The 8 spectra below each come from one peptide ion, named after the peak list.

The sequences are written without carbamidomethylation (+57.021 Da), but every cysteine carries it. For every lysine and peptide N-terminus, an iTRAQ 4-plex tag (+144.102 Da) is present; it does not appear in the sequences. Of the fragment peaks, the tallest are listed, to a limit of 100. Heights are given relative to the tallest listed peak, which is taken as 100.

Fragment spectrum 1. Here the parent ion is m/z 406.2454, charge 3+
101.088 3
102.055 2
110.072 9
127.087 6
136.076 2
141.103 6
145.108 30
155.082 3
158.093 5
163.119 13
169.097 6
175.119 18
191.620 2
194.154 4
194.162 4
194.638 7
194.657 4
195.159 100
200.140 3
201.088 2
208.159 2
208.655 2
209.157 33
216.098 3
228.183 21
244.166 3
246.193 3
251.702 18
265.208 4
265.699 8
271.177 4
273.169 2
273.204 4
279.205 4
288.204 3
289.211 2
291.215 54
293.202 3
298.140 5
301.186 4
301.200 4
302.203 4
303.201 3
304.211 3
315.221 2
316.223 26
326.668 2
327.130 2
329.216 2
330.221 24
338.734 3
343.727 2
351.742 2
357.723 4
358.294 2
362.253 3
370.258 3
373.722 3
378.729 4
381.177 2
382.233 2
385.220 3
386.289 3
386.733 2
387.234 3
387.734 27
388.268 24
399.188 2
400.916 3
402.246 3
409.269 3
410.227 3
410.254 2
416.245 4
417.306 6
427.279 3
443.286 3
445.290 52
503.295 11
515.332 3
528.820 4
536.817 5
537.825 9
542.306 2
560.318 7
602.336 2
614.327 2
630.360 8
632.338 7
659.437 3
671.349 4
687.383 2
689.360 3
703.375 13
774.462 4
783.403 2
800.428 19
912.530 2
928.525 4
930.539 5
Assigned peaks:
y1+ 175.119
y2+ 288.204
y3+ 402.246
y4+ 503.295
y5+ 632.338
y6+ 703.375
y7+ 800.428
b1+ 417.306
b1++ 209.157
b3++ 293.202
b4++ 357.723
y1-NH3+ 158.093
y2-NH3+ 271.177
y3-NH3+ 385.220
y5-H2O+ 614.327
y7-NH3+ 783.403
imm E 102.055
intact tag 145.108
Match: KPAETNLR
Estimated probability: 99%
Calculated mass: 1215.7179 Da | Error: -2.9 ppm | Cleavages seen: 7 of 7 | Order not fixed by the main ion series: none

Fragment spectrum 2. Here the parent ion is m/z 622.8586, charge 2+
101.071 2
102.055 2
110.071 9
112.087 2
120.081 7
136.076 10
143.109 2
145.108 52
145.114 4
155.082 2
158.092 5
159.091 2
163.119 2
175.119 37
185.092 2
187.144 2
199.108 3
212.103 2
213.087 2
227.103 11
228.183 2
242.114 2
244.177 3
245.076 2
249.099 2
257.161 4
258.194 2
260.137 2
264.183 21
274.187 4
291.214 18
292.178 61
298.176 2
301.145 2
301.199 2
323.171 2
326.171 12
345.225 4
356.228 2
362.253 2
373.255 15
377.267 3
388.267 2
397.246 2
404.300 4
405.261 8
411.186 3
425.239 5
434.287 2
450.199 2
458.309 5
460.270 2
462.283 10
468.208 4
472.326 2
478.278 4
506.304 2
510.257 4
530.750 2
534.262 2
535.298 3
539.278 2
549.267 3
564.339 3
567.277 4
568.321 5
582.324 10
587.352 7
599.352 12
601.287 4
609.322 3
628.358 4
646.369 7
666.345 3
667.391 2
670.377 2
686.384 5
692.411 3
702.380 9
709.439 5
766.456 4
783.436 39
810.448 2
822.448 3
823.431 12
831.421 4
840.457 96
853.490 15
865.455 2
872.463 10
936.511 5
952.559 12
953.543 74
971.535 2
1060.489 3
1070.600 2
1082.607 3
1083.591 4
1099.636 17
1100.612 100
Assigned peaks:
y1+ 175.119
y2+ 274.187
y3+ 373.255
y5+ 599.352
y6+ 686.384
y7+ 783.436
y8+ 840.457
y9+ 953.543
b1+ 292.178
b2+ 405.261
b3+ 462.283
b5+ 646.369
b7+ 872.463
b8+ 971.535
b9+ 1070.600
y1-NH3+ 158.092
y2-NH3+ 257.161
y3-NH3+ 356.228
y5-NH3+ 582.324
y8-H2O+ 822.448
y8-NH3+ 823.431
y9-NH3+ 936.511
b5-H2O+ 628.358
a1+ 264.183
a2+ 377.267
a3+ 434.287
internal-GP 155.082
internal-PS 185.092
internal-PE-CO 199.108
internal-PE 227.103
internal-GPS 242.114
internal-PEV 326.171
internal-PSPE 411.186
internal-PEVV 425.239
internal-PSPEV 510.257
internal-PSPEVV 609.322
imm E 102.055
imm R-NH3 112.087
imm F 120.081
intact tag 145.108
Match: FIGPSPEVVR
Estimated probability: 99%
Calculated mass: 1243.7047 Da | Error: -1.6 ppm | Cleavages seen: 8 of 9 | Order not fixed by the main ion series: P6-E7

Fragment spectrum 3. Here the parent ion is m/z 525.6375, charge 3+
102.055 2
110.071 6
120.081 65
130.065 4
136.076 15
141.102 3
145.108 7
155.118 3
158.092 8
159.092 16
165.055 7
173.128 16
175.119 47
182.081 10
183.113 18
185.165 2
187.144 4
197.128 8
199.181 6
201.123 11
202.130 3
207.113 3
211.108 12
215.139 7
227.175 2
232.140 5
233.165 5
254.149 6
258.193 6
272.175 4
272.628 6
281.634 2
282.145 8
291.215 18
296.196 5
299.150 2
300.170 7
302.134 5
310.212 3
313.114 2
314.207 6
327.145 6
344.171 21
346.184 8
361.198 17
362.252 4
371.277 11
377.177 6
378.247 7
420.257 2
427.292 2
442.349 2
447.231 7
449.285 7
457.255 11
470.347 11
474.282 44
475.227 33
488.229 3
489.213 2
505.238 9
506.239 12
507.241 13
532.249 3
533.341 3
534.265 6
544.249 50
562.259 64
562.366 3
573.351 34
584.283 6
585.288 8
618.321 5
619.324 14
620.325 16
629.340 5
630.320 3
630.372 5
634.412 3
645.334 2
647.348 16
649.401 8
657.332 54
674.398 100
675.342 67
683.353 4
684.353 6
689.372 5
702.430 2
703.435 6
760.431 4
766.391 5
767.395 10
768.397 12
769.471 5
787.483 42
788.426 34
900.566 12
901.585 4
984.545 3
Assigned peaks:
y1+ 175.119
y2+ 361.198
y3+ 474.282
y4+ 573.351
y5+ 674.398
y6+ 787.483
y7+ 900.566
b1+ 232.140
b2+ 346.184
b3+ 475.227
b4+ 562.259
b5+ 675.342
b6+ 788.426
y1-NH3+ 158.092
y2-NH3+ 344.171
y3-NH3+ 457.255
y6-H2O+ 769.471
b4-H2O+ 544.249
b5-H2O+ 657.332
b8-H2O+ 984.545
a3+ 447.231
a4+ 534.265
a5+ 647.348
a6+ 760.431
internal-SL-CO 173.128
internal-SL-H2O 183.113
internal-IT-CO 187.144
internal-IT-H2O 197.128
internal-LL-CO 199.181
internal-SL 201.123
internal-IT 215.139
internal-LL 227.175
internal-LW-CO 272.175
internal-SLL-H2O 296.196
internal-LW 300.170
internal-SLL 314.207
internal-SLLI 427.292
imm E 102.055
imm W 159.092
intact tag 145.108
Match: SNESLLITVLWR
Estimated probability: 99%
Calculated mass: 1573.8950 Da | Error: -2.7 ppm | Cleavages seen: 11 of 11 | Order not fixed by the main ion series: none

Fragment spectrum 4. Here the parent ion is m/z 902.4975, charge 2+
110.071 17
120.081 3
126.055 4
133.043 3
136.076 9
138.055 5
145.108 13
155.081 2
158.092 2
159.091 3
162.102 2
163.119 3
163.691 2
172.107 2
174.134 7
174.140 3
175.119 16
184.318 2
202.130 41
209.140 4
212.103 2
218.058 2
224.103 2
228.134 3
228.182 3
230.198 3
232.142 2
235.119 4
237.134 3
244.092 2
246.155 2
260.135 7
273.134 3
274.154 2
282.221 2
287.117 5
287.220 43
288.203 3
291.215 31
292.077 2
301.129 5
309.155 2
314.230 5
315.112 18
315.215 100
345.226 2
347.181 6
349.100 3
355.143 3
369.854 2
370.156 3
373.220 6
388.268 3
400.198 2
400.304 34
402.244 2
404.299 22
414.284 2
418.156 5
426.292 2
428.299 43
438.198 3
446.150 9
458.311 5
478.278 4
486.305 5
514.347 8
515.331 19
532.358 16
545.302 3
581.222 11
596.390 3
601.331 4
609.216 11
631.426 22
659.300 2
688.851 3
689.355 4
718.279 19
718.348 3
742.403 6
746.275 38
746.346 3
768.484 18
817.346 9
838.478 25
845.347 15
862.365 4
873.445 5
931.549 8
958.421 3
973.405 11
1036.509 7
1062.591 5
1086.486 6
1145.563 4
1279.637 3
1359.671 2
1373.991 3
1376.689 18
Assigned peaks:
y1+ 291.215
y2+ 404.299
y3+ 532.358
y4+ 631.426
y5+ 768.484
y6+ 931.549
y7+ 1062.591
y9+ 1279.637
y10+ 1376.689
y10++ 688.851
b1+ 202.130
b2+ 315.215
b3+ 428.299
b6+ 742.403
b7+ 873.445
b8+ 1036.509
y3-H2O+ 514.347
y3-NH3+ 515.331
y10-NH3+ 1359.671
a1+ 174.134
a2+ 287.220
a3+ 400.304
internal-PG 155.081
internal-HV-CO 209.140
internal-GC 218.058
internal-VQ 228.134
internal-HV 237.134
internal-YH-CO 273.134
internal-CM 292.077
internal-YH 301.129
internal-PGC 315.112
internal-GCM 349.100
internal-YHV 400.198
internal-PGCM 446.150
internal-HVQL 478.278
internal-PGCMY 609.216
internal-PGCMYH 746.275
imm H 110.071
imm C(cam) 133.043
imm Y 136.076
intact tag 145.108
y10++ isotope 689.355
Match: GLLPGCMYHVQLK
Estimated probability: 99%
Calculated mass: 1802.9779 Da | Error: +1.4 ppm | Cleavages seen: 11 of 12 | Order not fixed by the main ion series: G5-C6

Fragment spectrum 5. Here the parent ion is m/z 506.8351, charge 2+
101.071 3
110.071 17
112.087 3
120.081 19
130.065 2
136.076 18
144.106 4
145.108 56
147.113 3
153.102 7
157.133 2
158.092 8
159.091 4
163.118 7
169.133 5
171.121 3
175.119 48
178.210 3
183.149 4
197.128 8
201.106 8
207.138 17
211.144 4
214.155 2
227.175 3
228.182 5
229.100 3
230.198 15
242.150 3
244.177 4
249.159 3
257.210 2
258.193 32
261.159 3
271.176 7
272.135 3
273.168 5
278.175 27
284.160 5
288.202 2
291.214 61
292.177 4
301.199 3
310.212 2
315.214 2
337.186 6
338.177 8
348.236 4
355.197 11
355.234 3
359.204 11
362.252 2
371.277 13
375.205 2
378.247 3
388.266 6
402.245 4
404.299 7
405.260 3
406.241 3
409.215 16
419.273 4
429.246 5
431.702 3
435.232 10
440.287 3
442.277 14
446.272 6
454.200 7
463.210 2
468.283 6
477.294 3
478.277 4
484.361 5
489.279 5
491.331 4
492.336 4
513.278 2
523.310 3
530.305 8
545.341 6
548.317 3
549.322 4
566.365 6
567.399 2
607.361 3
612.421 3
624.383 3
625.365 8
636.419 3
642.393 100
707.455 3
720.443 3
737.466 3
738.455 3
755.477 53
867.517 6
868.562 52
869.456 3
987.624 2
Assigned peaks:
y1+ 175.119
y2+ 288.202
y4+ 446.272
y5+ 545.341
y6+ 642.393
y7+ 755.477
b1+ 258.193
b2+ 371.277
b4+ 567.399
y1-NH3+ 158.092
y2-NH3+ 271.176
y4-NH3+ 429.246
y6-H2O+ 624.383
y6-NH3+ 625.365
y7-H2O+ 737.466
y7-NH3+ 738.455
b5-H2O+ 636.419
b6-H2O+ 707.455
a1+ 230.198
internal-PVS 284.160
internal-LPV 310.212
internal-PVSA 355.197
internal-PVSAI 468.283
imm R-NH3 112.087
intact tag 145.108
Match: ILPVSAIR
Estimated probability: 99%
Calculated mass: 1011.6563 Da | Error: -0.6 ppm | Cleavages seen: 6 of 7 | Order not fixed by the main ion series: S5-A6

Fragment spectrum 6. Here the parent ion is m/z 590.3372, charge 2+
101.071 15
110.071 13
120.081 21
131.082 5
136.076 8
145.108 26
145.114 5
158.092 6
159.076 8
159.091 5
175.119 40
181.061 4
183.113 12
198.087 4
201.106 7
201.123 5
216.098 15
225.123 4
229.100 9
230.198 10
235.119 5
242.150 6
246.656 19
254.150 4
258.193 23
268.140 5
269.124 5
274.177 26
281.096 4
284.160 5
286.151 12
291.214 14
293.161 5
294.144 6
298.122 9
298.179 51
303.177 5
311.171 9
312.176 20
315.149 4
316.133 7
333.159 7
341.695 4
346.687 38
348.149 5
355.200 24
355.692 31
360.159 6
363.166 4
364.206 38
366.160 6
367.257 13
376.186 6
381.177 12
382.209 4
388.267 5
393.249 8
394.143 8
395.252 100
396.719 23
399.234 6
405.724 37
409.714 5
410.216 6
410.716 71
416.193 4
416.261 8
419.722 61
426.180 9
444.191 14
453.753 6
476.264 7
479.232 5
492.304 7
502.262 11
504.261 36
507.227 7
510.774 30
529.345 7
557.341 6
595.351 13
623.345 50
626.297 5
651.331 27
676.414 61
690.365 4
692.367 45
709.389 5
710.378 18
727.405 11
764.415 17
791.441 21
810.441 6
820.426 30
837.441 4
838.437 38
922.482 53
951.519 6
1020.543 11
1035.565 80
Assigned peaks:
y1+ 175.119
y2+ 303.177
y3+ 416.261
y4+ 529.345
y5+ 676.414
y6+ 791.441
y7+ 922.482
b1+ 258.193
b3+ 504.261
b4+ 651.331
b5+ 764.415
y1-NH3+ 158.092
y2-NH3+ 286.151
y3-NH3+ 399.234
a1+ 230.198
a3+ 476.264
internal-DFL 376.186
internal-MDF 394.143
internal-MDFL 507.227
imm Q 101.071
imm F 120.081
intact tag 145.108
Match: LMDFLLQR
Estimated probability: 99%
Calculated mass: 1178.6603 Da | Error: -0.4 ppm | Cleavages seen: 7 of 7 | Order not fixed by the main ion series: none

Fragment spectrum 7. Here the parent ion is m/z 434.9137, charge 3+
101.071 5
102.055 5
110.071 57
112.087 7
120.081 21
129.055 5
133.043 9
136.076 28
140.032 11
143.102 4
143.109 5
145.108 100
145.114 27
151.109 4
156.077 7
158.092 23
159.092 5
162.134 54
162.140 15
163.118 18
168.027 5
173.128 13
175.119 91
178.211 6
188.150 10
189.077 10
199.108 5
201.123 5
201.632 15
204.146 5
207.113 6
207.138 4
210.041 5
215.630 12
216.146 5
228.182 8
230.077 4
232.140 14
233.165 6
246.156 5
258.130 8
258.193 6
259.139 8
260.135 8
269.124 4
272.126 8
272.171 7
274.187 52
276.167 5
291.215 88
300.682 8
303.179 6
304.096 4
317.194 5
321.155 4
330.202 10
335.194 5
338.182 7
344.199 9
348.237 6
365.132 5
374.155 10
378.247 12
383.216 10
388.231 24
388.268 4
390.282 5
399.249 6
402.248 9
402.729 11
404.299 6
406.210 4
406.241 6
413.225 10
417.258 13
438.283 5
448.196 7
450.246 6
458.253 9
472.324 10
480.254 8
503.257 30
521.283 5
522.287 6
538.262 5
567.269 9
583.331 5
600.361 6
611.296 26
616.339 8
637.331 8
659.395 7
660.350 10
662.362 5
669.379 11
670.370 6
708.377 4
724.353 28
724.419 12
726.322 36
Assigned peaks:
y1+ 175.119
y2+ 274.187
y3+ 388.231
y4+ 503.257
y5+ 616.339
b1++ 151.109
b2++ 215.630
b3++ 272.171
b4+ 600.361
b4++ 300.682
b5++ 344.199
b7++ 458.253
y1-NH3+ 158.092
b2-NH3+ 413.225
b2-NH3++ 207.113
b4-NH3+ 583.331
b5-H2O+ 669.379
b5-NH3+ 670.370
b5-H2O++ 335.194
imm E 102.055
imm R-NH3 112.087
intact tag 145.108
Match: RELGSLDNVR
Estimated probability: 99%
Calculated mass: 1301.7173 Da | Error: +1.5 ppm | Cleavages seen: 9 of 9 | Order not fixed by the main ion series: none

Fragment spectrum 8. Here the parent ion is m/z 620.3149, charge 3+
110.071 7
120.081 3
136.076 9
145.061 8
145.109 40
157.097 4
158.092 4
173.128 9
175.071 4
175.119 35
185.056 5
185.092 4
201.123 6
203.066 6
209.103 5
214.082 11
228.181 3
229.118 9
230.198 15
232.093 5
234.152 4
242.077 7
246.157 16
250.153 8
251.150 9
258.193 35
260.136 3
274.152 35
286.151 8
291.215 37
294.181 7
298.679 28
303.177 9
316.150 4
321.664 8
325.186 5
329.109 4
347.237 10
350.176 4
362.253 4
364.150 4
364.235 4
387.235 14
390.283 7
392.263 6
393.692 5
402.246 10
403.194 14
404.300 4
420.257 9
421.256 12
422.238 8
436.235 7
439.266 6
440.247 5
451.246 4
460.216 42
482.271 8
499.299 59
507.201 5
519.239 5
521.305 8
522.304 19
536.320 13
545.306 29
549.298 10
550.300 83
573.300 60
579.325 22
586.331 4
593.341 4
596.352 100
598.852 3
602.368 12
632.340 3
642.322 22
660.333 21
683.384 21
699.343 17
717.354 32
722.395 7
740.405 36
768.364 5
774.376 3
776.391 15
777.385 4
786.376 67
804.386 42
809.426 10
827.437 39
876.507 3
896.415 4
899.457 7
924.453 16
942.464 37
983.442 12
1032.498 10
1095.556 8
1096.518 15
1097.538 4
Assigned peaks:
y1+ 175.119
y2+ 303.177
y3+ 402.246
y4+ 499.299
y4++ 250.153
y5+ 596.352
y5++ 298.679
y6+ 683.384
y7+ 740.405
y8+ 827.437
y9+ 942.464
b1+ 274.152
b2+ 403.194
b3+ 460.216
b4+ 573.300
b5+ 660.333
b6+ 717.354
b7+ 804.386
b9+ 1032.498
y1-NH3+ 158.092
y2-NH3+ 286.151
y4-NH3+ 482.271
y5-NH3+ 579.325
y7-H2O+ 722.395
y8-H2O+ 809.426
y9-H2O+ 924.453
b5-H2O+ 642.322
b6-H2O+ 699.343
b7-H2O+ 786.376
b8-H2O+ 899.457
a1+ 246.157
a4+ 545.306
a5+ 632.340
a7+ 776.391
internal-SG 145.061
internal-SP-CO 157.097
internal-LS-CO 173.128
internal-DS-CO 175.071
internal-DS-H2O 185.056
internal-SP 185.092
internal-LS 201.123
internal-DS 203.066
internal-SGS-H2O 214.082
internal-ID 229.118
internal-SGS 232.093
internal-PPV 294.181
internal-SID 316.150
internal-PVQ 325.186
internal-PPVQ 422.238
intact tag 145.109
Match: EEGLSGSIDSGSPPVQR
Estimated probability: 99%
Calculated mass: 1857.9190 Da | Error: +2.1 ppm | Cleavages seen: 16 of 16 | Order not fixed by the main ion series: none

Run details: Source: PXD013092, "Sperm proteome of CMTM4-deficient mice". Taxonomy: Mus musculus. Sample details: material: sperm; itraq mix: Cmtm4 knockout and wild type. Digestion of the proteins employed trypsin. Instrument | Q Exactive.